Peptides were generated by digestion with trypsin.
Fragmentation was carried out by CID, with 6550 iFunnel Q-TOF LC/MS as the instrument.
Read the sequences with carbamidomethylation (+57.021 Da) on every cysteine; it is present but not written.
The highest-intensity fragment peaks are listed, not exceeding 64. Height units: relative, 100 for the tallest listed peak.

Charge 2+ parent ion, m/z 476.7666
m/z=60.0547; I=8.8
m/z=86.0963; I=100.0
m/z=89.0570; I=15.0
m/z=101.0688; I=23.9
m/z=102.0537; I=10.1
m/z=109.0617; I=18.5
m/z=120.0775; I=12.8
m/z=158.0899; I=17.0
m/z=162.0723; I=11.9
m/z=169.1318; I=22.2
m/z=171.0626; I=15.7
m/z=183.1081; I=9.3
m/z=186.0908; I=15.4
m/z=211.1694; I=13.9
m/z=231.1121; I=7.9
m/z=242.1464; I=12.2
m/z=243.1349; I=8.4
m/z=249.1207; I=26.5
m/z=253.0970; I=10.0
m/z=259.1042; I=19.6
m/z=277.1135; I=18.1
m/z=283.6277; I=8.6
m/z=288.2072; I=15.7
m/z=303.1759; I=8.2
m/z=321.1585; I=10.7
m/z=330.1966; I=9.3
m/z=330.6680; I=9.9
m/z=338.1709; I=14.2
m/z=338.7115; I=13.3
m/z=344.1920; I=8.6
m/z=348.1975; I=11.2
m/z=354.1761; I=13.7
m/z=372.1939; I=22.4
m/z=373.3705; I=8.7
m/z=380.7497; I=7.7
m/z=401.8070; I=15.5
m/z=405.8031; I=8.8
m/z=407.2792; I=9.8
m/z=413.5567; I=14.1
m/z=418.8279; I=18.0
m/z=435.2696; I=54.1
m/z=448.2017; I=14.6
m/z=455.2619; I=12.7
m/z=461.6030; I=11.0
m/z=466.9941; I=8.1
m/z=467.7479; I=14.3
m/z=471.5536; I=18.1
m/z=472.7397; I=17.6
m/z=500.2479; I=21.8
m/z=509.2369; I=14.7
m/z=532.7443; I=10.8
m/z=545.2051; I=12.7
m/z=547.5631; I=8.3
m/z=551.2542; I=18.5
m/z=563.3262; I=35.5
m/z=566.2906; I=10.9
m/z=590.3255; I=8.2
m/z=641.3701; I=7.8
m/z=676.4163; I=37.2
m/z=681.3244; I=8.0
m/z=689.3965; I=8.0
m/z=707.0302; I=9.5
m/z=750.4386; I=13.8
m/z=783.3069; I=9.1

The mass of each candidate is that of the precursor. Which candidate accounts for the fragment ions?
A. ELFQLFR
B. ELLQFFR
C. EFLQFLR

The answer is C.

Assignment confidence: high
Peak labels:
  86.0963 imm L/I
  435.2696 y3
  676.4163 y5
  563.3262 y4
  249.1207 a2
  372.1939 b3-H2O
  500.2479 b4-H2O
  259.1042 b2-H2O
  277.1135 b2
  158.0899 y1-NH3
  288.2072 y2
  338.7115 y5 2+
  102.0537 a1
  330.1966 y5-NH3 2+